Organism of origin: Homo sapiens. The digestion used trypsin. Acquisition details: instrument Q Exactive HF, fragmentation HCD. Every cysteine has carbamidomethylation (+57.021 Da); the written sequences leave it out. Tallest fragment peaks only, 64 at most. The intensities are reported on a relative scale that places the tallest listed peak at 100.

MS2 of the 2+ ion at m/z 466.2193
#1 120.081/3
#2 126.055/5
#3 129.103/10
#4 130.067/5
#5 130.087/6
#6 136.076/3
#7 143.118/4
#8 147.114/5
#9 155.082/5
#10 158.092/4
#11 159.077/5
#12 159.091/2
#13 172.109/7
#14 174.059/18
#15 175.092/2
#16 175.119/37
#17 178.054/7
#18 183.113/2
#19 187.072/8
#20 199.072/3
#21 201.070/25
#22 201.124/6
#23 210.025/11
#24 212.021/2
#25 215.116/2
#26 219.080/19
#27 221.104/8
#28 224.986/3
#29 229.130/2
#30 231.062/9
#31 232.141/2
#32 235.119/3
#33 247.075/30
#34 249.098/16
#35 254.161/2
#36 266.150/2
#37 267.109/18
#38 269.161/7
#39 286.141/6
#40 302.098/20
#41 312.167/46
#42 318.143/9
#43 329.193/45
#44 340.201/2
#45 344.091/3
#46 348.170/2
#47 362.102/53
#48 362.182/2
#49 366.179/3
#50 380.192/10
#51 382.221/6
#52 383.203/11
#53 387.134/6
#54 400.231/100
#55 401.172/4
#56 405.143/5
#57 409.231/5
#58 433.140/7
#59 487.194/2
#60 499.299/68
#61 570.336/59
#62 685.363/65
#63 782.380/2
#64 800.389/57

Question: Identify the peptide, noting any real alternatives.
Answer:
1) MDDAVAPGR - 99%

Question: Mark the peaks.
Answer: PG internal (155.082), y1-NH3 (158.092), DA-CO internal (159.077), y1 (175.119), DA internal (187.072), y2-NH3 (215.116), a2 (219.080), DD internal (231.062), y2 (232.141), b2 (247.075), DAV internal (286.141), DDA internal (302.098), y3-NH3 (312.167), y3 (329.193), b3-H2O (344.091), b3 (362.102), y4-H2O (382.221), y4-NH3 (383.203), y4 (400.231), a4 (405.143), b4 (433.140), y5 (499.299), y6 (570.336), y7 (685.363), y8-H2O (782.380), y8 (800.389)

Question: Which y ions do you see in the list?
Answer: y1, y2, y3, y4, y5, y6, y7 and y8.

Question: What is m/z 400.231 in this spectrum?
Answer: The peak at m/z 400.231 is assigned to y4, which represents the last 4 residues (APGR), charge 1+.

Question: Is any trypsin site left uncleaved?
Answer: The peptide contains none.

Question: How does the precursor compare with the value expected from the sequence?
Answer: The calculated m/z equals 466.2187; accordingly, the error equals +1.2 ppm.